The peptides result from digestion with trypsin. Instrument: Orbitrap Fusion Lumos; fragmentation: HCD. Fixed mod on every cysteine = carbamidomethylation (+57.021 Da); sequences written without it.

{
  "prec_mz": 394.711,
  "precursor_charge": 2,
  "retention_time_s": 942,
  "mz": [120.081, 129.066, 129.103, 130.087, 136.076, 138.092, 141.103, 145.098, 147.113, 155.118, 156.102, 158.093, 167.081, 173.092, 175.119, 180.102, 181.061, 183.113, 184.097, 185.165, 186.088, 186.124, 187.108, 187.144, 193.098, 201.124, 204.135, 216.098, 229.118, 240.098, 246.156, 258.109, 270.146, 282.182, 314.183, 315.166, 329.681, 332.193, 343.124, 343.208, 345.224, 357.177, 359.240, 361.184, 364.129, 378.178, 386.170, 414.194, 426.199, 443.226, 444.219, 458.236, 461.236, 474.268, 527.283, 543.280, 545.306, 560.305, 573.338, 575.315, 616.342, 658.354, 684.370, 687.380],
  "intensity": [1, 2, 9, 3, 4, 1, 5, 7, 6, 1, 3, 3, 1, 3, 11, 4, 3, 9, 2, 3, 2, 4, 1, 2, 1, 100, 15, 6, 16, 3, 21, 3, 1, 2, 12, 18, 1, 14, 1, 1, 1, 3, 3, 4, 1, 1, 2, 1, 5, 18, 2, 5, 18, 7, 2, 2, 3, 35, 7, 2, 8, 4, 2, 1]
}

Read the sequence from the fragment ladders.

The uncharged mass of the precursor at m/z 394.711 (2+) is 787.407 Da.

For the y series, read from the C-terminus and start from water plus a proton (19.018):
y1 147.113: +128.095 = K
y2 204.135: +57.022 = G
y3 332.193: +128.058 = Q
y4 461.236: +129.043 = E
y5 560.305: +99.069 = V
Taking the last y ion from MH+ leaves 228.11 = a gap, perhaps D + L/I, or E + V, or M + P

Result: <228.11>VEQGK, incomplete where a mass is shown.

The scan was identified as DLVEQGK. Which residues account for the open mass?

DL weighs 228.111, for the gap of 228.11.
Calculated mass 787.408 Da; observed 787.407 Da.

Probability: 99%
Ions assigned: y1-H2O = 129.103, y1-NH3 = 130.087, y1 = 147.113, internal-QG-CO = 158.093, internal-QG = 186.088, y2-H2O = 186.124, y2-NH3 = 187.108, a2 = 201.124, y2 = 204.135, b2 = 229.118, internal-EQ-H2O = 240.098, internal-EQ = 258.109, y3-H2O = 314.183, y3-NH3 = 315.166, y3 = 332.193, internal-VEQ = 357.177, y4-H2O = 443.226, y4 = 461.236, y5-NH3 = 543.280, y5 = 560.305